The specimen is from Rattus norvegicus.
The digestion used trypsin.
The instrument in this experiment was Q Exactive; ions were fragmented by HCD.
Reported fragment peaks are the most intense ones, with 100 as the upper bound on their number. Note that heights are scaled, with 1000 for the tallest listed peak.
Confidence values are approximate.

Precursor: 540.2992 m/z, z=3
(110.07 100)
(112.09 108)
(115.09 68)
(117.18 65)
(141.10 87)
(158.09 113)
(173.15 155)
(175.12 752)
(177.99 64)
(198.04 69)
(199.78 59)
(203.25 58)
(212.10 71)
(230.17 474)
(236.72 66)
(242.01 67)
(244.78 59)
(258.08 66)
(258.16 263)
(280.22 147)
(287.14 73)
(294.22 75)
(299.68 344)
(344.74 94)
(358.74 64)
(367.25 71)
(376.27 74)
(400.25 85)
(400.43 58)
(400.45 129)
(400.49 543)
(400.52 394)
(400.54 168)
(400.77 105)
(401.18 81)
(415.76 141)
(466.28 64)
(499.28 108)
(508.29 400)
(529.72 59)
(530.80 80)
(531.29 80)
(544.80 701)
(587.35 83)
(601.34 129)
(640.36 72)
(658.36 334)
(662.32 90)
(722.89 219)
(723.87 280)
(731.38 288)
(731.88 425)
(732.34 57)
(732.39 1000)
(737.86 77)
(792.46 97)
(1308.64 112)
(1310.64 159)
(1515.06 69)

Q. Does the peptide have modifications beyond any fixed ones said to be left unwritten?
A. Yes, report a TMT 6/10/11-plex tag on the N-terminus and a TMT 6/10/11-plex tag on K1.

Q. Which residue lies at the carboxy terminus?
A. R (arginine).

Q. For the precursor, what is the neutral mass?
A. The expression (m/z − 1.00728) × 3 evaluates to 1617.876 Da.

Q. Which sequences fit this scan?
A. (tmt)-K(tmt)ENEELNER (99%)

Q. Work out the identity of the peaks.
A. y1 (175.12), y4 (531.29), b1^2 (294.22), b2^2 (358.74), b3^2 (415.76), b5^2 (544.80), b6^2 (601.34), b7^2 (658.36), b8^2 (722.89), y1-NH3 (158.09), y2-NH3 (287.14), y3-NH3 (401.18), imm(R-NH3) (112.09), cleaved tag (230.17)

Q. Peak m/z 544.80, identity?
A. The signal at m/z 544.80 corresponds to b5^2, namely the first 5 residues (KENEE), charge 2+.